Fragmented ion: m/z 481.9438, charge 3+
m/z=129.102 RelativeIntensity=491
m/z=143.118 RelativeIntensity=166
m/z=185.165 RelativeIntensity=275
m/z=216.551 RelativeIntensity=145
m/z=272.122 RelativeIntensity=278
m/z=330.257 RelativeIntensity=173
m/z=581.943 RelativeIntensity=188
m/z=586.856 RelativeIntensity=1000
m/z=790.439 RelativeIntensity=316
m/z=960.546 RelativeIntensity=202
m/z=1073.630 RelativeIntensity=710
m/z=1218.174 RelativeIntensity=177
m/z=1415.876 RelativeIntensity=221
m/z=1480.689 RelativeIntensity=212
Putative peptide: DGVVLAVEEKTRK 0.90
Modifications: none
Chemical formula: C62H110N18O21
Calculated monoisotopic mass: 1442.8093 Da
Mass error: +0.2 ppm
Backbone bonds with an ion: 4 of 12
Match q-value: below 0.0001
Protein match: Proteasome subunit alpha (psmA1, A0A060HMB0)
Protein positions: 44-56
Residues the ladder does not order: D1-V3, A6-V7, E8-K13
What each peak is:
m/z=129.102 RelativeIntensity=491 ion=y1-H2O+
m/z=143.118 RelativeIntensity=166 ion=unknown
m/z=185.165 RelativeIntensity=275 ion=unknown
m/z=216.551 RelativeIntensity=145 ion=unknown
m/z=272.122 RelativeIntensity=278 ion=b3+
m/z=330.257 RelativeIntensity=173 ion=unknown
m/z=581.943 RelativeIntensity=188 ion=unknown
m/z=586.856 RelativeIntensity=1000 ion=y10++
m/z=790.439 RelativeIntensity=316 ion=y6+
m/z=960.546 RelativeIntensity=202 ion=y8+
m/z=1073.630 RelativeIntensity=710 ion=y9+
m/z=1218.174 RelativeIntensity=177 ion=unknown
m/z=1415.876 RelativeIntensity=221 ion=unknown
m/z=1480.689 RelativeIntensity=212 ion=unknown

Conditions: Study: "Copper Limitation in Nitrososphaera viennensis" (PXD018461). The sample is from Nitrososphaera viennensis EN76. Sample conditions: strain: EN76; material: cells; treatment: copper limitation (TETA chelator); time: 13 days; extract: TRIzol protein extract. Digestion of the proteins employed trypsin. The instrument in this experiment was Q Exactive Plus. These are deconvoluted peaks, so an ion of higher charge, the precursor included, can appear at its 1+ m/z.